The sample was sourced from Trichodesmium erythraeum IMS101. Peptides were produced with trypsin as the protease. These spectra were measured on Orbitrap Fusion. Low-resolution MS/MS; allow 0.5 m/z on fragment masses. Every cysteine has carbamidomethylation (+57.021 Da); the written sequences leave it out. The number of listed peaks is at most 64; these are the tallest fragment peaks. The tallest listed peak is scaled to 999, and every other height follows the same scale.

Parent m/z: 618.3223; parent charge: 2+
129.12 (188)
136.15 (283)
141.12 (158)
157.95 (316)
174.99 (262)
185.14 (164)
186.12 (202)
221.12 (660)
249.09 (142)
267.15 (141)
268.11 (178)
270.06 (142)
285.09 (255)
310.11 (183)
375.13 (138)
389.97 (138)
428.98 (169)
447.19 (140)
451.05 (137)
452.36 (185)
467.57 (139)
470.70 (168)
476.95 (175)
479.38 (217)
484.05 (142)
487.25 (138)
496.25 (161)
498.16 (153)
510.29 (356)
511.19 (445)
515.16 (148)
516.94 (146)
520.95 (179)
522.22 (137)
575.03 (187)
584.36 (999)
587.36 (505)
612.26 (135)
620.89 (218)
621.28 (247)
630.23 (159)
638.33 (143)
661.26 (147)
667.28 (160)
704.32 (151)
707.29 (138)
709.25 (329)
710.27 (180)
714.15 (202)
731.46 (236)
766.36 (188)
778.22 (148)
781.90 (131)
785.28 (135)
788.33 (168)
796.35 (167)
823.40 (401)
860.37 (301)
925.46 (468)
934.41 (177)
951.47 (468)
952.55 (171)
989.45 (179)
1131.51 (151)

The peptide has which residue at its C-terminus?
K, lysine.

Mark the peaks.
310.11 y2 +YK, 510.29 y4 +SI, 638.33 y5 +Q, 709.25 y6 +A, 823.40 y7 +N, 951.47 y8 +Q, 186.12 b2 +NA, 285.09 b3 +V, 129.12 y1-H2O, 621.28 y5-NH3, 934.41 y8-NH3, 267.15 b3-H2O, 268.11 b3-NH3, 796.35 b8-NH3, 157.95 a2, 136.15 immonium Y, 710.27 y6 M+1, 952.55 y8 M+1

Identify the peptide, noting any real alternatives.
NAVQNAQSIYK
Estimated confidence: very strong
Alternatives: none found

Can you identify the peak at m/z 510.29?
What appears at m/z 510.29 is y4, namely the last 4 residues (SIYK), charge 1+.

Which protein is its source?
Rqc2 homolog RqcH (rqcH, Q110R4), residues 368 to 378.